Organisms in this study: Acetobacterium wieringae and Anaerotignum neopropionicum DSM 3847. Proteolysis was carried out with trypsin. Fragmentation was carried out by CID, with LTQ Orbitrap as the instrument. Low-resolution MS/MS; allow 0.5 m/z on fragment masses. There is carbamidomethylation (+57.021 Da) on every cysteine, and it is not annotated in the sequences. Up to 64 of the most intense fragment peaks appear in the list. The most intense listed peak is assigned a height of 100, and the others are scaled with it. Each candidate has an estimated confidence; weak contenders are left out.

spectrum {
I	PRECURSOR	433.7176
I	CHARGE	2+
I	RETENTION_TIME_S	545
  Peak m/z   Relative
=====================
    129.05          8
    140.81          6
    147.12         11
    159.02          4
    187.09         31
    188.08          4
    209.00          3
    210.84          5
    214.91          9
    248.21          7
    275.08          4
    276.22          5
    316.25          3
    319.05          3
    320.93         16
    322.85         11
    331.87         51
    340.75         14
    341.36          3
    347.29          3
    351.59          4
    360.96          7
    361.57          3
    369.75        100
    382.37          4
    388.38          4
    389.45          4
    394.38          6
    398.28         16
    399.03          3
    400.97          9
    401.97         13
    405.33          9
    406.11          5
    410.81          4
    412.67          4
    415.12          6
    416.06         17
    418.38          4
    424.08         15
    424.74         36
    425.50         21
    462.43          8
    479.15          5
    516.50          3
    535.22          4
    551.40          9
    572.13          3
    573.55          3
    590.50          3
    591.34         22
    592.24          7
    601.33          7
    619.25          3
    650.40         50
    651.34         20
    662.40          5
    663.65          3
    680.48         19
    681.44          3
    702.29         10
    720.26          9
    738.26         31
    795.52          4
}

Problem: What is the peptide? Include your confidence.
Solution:
#1 GAM[+15.9949]ETITK [99%]

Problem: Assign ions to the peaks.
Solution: 147.12: y1; 591.34: y5; 738.26: y6; 369.75: y6^2+; 129.05: b2; 276.22: b3; 619.25: b6; 720.26: b7; 601.33: b6-18; 702.29: b7-18; 405.33: y7^2+ or b4; 424.74: precursor-18^2+; 592.24: y5 13C